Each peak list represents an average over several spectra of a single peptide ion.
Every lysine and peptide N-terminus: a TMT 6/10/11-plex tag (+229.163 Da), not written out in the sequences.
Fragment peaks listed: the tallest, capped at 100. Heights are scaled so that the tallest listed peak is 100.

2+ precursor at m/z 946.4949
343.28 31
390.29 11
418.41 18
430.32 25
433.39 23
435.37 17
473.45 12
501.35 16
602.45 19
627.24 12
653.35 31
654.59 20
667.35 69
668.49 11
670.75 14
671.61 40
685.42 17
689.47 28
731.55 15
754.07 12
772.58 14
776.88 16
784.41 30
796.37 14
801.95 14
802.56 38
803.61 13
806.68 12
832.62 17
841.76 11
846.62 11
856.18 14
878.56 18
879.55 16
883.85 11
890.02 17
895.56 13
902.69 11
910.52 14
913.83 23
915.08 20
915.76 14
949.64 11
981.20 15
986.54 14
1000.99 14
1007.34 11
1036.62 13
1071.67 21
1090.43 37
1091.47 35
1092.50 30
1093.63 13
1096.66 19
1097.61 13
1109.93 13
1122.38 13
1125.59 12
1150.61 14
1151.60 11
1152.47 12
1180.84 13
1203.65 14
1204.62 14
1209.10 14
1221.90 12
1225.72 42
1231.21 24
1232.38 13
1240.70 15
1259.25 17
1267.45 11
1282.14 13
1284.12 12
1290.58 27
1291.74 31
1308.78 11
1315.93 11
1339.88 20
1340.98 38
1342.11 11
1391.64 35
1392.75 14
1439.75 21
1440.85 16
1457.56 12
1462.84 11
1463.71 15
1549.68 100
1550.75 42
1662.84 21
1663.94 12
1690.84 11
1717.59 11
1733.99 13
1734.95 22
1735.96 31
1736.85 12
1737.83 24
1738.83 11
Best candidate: ISATSIFFETMPYR
Probability: 0.99
Formula: C85[13C]4H135N18[15N]O24S | Explained intensity: 39% | Cleavages seen: 10 of 13
Explained peaks: y3 = 435.37 | y5 = 667.35 | y6 = 796.37 | y8 = 1090.43 | y9 = 1203.65 | y10 = 1290.58 | y11 = 1391.64 | y12 = 1462.84 | y13 = 1549.68 | b1 = 343.28 | b2 = 430.32 | b3 = 501.35 | b5 = 689.47 | b6 = 802.56 | b7 = 949.64 | b8 = 1096.66 | b9 = 1225.72 | b6-H2O = 784.41 | b10-H2O = 1308.78 | b11-H2O = 1439.75 | a3 = 473.45 | b4 or y9^2 = 602.45 | y5 M+1 = 668.49 | b6 M+1 = 803.61 | b8 M+1 = 1097.61 | y9 M+1 = 1204.62 | y11 M+1 = 1392.75 | b11-H2O M+1 = 1440.85 | y13 M+1 = 1550.75

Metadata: The sample derives from Zea mays. MS/MS fragmentation: CID. The fragment scans are low resolution (about ±0.5 m/z).